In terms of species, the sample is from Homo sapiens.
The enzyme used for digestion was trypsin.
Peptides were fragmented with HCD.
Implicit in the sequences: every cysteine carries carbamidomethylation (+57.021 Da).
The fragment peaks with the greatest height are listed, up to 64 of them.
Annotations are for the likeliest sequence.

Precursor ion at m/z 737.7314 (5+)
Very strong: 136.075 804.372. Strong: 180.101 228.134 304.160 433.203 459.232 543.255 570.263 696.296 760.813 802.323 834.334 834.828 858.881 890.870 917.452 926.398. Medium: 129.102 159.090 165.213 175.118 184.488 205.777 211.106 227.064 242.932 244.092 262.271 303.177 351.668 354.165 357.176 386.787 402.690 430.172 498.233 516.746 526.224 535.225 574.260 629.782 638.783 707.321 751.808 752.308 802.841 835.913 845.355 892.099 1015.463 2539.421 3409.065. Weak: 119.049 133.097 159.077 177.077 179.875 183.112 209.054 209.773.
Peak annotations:
ion	m/z
y1	175.118
y2	304.160
y3	433.203
y4	570.263
y5	707.321
y5++	354.165
y6	804.372
y6++	402.690
y7	917.452
y7++	459.232
y8++	516.746
y9++	574.260
y10++	638.783
y11++	696.296
y12++	760.813
y13++	834.334
y14++	890.870
y15++	926.398
b2	228.134
b3	357.176
b4	543.255
b14++	835.913
y8-NH3	1015.463
y10-H2O++	629.782
y12-H2O++	751.808
y12-NH3++	752.308
y14-CH4SO++	858.881
b2-NH3	211.106
b4-NH3	526.224
int. NE	244.092
int. NEW	430.172
imm Y	136.075
imm W	159.090
Ranked matches:
1. INEWLGIKNETEDQYALM[Oxidation]EDEDDLPHHEER | confident
Modified residues: oxidation on M18 | Formula: C157H234N42O59S | Monoisotopic mass: 3683.6322 Da | Error: -3.1 ppm | Share of listed intensity explained: 75% | Bonds covered: 19 of 29 | Residues the ladder does not order: I1-N2, L5-Q14